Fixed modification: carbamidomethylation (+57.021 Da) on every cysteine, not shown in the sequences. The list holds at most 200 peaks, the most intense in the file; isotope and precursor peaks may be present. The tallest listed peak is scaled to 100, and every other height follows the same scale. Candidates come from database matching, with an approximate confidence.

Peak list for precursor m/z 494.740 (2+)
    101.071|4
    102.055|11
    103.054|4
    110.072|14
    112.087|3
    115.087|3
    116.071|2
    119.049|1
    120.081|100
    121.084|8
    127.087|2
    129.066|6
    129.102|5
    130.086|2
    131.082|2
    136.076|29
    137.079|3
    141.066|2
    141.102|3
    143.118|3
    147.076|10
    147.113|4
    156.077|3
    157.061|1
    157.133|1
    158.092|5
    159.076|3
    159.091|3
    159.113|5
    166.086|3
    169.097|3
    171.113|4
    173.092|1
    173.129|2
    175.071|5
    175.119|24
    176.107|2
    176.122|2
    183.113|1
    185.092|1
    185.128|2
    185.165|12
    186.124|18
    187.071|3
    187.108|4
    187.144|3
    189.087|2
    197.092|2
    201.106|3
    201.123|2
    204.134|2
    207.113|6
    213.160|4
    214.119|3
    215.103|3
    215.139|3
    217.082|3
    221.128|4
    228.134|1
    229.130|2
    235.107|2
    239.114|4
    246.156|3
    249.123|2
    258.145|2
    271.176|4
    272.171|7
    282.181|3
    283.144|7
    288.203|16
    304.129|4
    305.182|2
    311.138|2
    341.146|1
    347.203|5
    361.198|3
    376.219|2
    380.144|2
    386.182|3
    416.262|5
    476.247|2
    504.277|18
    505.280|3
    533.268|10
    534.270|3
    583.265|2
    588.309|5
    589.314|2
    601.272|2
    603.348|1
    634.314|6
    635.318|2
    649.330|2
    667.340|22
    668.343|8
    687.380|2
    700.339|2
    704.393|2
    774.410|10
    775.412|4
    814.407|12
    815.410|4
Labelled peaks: immonium E = 102.055 | immonium R-NH3 = 112.087 | immonium F = 120.081 | immonium F isotope = 121.084 | immonium Y = 136.076 | immonium Y isotope = 137.079 | a2 = 147.076 | b2-H2O = 157.061 | y1-NH3 = 158.092 | b2 = 175.071 | y1 = 175.119 | y1 isotope = 176.122 | internal-SE-CO = 189.087 | internal-SF-CO = 207.113 | internal-SE = 217.082 | internal-SF = 235.107 | y2-NH3 = 271.176 | internal-FY-CO = 283.144 | y2 = 288.203 | b3-H2O = 304.129 | internal-FY = 311.138 | internal-YSE = 380.144 | y4 = 504.277 | y4 isotope = 505.280 | y5-H2O = 649.330 | y5 = 667.340 | y5 isotope = 668.343 | y6 = 814.407 | y6 isotope = 815.410
Best candidate: SSFYSEIR
Assignment confidence: highly likely
Bond coverage: 5 of 7 | From protein: Chromophore lyase CpcS/CpeS (cpcS, Q31RX6) | Protein's organism: Synechococcus elongatus | Measured neutral mass: 987.465 Da | Residues the ladder does not order: S5-E6
Further peaks fit a co-eluting peptide: TFHTGGVFTGETAR/3 at m/z 494.24, with y2 = 246.156 | b2 = 249.123 | y3 = 347.203 | b3 = 386.182 | y4 = 476.247 | y5 = 533.268 | b6 = 601.272 | y6 = 634.314 | b7 = 700.339

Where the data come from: The sample under study is from Synechococcus elongatus PCC 7942 = FACHB-805. The study examines how thylakoid membranes and photosynthetic complexes are formed in the cyanobacterium Synechococcus elongatus PCC 7942. Thylakoid biogenesis was modulated by light: cultures were grown 14 days under growth light or high light, then the high-light culture was moved to low light for 5 days. Thylakoid membrane proteomes were compared across these stages by label-free quantification. Cleavage enzyme: trypsin. Note that the instrument was Q Exactive.